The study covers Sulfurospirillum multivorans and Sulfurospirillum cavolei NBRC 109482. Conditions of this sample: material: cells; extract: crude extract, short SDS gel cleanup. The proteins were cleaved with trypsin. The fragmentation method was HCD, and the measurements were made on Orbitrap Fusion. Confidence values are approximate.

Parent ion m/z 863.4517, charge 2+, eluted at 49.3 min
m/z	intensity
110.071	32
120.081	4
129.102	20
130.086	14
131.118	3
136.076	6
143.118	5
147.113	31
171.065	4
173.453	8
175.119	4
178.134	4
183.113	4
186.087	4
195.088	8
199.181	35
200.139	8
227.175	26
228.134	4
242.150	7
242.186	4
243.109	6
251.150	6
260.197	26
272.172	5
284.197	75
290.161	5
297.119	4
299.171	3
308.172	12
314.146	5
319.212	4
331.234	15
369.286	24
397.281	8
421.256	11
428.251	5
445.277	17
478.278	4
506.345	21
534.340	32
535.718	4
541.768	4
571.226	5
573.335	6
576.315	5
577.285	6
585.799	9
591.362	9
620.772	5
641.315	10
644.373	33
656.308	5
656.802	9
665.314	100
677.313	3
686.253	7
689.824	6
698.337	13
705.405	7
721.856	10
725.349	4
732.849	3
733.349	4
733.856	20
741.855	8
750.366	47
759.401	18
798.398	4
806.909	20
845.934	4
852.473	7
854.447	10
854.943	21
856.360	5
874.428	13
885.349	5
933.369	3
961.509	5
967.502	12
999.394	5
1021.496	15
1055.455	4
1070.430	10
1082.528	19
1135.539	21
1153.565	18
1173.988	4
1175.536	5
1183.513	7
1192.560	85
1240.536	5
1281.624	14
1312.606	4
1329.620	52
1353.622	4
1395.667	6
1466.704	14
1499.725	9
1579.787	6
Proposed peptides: {"IIGIHGNFDDAQNALK": "99%"}
Calculated mass: 1724.8846 Da
Mass error: +2.5 ppm
Source protein: Threonine synthase (thrC, A0AA86DYG7)
Organism: Sulfurospirillum multivorans
Precursor neutral mass: 1724.889 Da
Order taken from the database: none
Fragment assignments:
110.07	immonium H
120.08	immonium F
129.10	y1-H2O
130.09	y1-NH3
147.11	y1
186.09	int(NA)
195.09	int(HG)
199.18	a2
227.18	b2
242.19	y2-H2O
243.11	int(QN)
251.15	int(IH)
260.20	y2
284.20	b3
299.17	int(NAL)
308.17	int(GIH)
314.15	int(AQN)
331.23	y3
369.29	a4
397.28	b4
421.26	int(IGIH)
428.25	y4-NH3
445.28	y4
506.35	a5
534.34	b5
541.77	b10++
573.34	y5
577.29	b11++
591.36	b6
641.32	b12++
644.37	y6
656.31	y12-H2O++
656.80	y12-NH3++
665.31	y12++
689.82	b13-NH3++
698.34	b13++
705.41	b7
721.86	y13++
725.35	b14-NH3++
733.86	b14++
741.86	y14-NH3++
750.37	y14++
759.40	y7
798.40	y15-NH3++
806.91	y15++
852.47	b8
854.45	parent-H2O++
854.94	parent-NH3++
874.43	y8
967.50	b9
1021.50	y9
1082.53	b10
1135.54	y10
1153.57	b11
1175.54	y11-NH3
1192.56	y11
1281.62	b12
1329.62	y12
1395.67	b13
1466.70	b14
1499.73	y14
1579.79	b15